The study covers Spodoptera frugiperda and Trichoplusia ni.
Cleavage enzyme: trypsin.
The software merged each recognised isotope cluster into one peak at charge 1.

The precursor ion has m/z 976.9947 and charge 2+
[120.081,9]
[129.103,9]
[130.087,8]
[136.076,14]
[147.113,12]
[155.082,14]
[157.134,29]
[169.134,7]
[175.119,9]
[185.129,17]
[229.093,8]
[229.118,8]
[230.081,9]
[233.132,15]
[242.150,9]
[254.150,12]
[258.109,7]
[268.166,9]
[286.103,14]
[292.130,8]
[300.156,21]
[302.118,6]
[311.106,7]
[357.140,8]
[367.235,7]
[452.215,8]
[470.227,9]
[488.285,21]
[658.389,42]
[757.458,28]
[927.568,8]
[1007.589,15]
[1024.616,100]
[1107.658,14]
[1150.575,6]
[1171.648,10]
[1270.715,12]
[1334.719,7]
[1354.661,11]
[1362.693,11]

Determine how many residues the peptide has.
Number of residues: 18.

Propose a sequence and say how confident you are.
AIDSTMYM[+15.9949]PGIVGLNNIK [99%]

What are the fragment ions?
129.103 y_1-H2O, 130.087 y_1-NH3, 136.076 imm(Y), 147.113 y_1, 155.082 internal-PG, 157.134 a_2, 185.129 b_2, 229.093 internal-NN, 229.118 internal-ID, 268.166 internal-PGI, 300.156 b_3, 302.118 internal-M[+15.9949]PG, 311.106 internal-YM[+15.9949], 367.235 internal-PGIV, 470.227 b_5-H2O, 488.285 y_4, 658.389 y_6, 757.458 y_7, 927.568 y_9, 1007.589 y_10-NH3, 1024.616 y_10, 1107.658 y_11-CH4SO, 1171.648 y_11, 1270.715 y_12-CH4SO, 1334.719 y_12

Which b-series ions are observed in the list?
b2 and b3.

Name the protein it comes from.
Ubiquitin carboxyl-terminal hydrolase 39 (LOC118262943, A0A9R0CVI7, Spodoptera frugiperda), residues 141 to 158; number of other genes with the same peptide: 2.

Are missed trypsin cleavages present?
No, none.

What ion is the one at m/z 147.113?
What appears at m/z 147.113 is y_1, namely the last residue (K), charge 1+.